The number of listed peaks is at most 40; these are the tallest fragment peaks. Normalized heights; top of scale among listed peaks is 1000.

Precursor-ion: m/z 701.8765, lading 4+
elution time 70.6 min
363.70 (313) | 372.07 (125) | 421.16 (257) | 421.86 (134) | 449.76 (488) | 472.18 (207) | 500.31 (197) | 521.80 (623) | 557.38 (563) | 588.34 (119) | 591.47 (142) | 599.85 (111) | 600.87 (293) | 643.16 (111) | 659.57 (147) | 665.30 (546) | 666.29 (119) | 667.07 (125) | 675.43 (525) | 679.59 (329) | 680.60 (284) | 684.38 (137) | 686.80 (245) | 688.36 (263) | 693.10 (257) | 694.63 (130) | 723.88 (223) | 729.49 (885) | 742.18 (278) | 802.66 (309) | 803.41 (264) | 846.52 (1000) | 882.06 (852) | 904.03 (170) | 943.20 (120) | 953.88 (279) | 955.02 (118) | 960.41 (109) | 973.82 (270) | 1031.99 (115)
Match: [TMT6plex]-DQIGVSGGVASFVC[Carbamidomethyl]QATGDPK[TMT6plex]PR (confidence 99%)
Modified residues: a TMT 6/10/11-plex tag on the N-terminus, carbamidomethylation on C14 and a TMT 6/10/11-plex tag on K21
Molecular formula: C115[13C]8H200N32[15N]2O38S
Theoretical neutral mass: 2803.4693 Da
Mass error: +2.7 ppm
Intensity explained: 50%
Bond coverage: 12 of 22
Protein: Receptor-type tyrosine-protein phosphatase S (Ptprs, B0V2N1)
Protein positions: 41-63
Protein's organism: Mus musculus
Measured neutral mass: 2803.477 Da
Annotation:
y4²⁺ 363.70
y6²⁺ 449.76
y7²⁺ 500.31
y9²⁺ 599.85
y11²⁺ 729.49
y12²⁺ 802.66
y13²⁺ 846.52
y14²⁺ 882.06
y16²⁺ 960.41
y17³⁺ 659.57
y18²⁺ 1031.99
b11²⁺ 600.87
b13²⁺ 723.88
b17²⁺ 953.88
b12-H2O²⁺ 665.30

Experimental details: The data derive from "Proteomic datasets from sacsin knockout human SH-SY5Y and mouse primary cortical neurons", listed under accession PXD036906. The sample under study is from Mus musculus. Proteolysis was carried out with trypsin. The fragmentation method was CID. Fragment tolerance: 0.5 m/z.